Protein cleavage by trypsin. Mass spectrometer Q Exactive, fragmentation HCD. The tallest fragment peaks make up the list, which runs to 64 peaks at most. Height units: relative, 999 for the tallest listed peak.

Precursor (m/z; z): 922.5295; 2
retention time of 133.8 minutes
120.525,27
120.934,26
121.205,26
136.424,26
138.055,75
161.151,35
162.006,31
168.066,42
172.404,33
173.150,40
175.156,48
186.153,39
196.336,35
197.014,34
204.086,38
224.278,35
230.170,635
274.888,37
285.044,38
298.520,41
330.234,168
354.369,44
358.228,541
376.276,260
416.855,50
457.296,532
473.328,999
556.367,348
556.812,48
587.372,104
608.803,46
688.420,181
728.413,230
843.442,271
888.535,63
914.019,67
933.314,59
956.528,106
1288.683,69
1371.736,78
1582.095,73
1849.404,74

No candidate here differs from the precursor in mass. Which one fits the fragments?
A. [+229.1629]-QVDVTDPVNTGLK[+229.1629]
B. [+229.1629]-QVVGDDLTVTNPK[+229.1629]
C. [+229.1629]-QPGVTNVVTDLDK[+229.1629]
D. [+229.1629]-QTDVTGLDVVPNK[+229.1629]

Answer: B
In terms of matched b and y ions, the counts are 3 for A, 13 for B, 2 for C and 3 for D.

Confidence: very high, 99%
Interpreted peaks: intact tag at 230.170; a1 at 330.234; b1 at 358.228; y1 at 376.276; b2 at 457.296; y2 at 473.328; b3 at 556.367; y3 at 587.372; y4 at 688.420; b5 at 728.413; b6 at 843.442; y6 at 888.535; prec-NH3^2 at 914.019; b7 at 956.528; y10 at 1288.683; b11 at 1371.736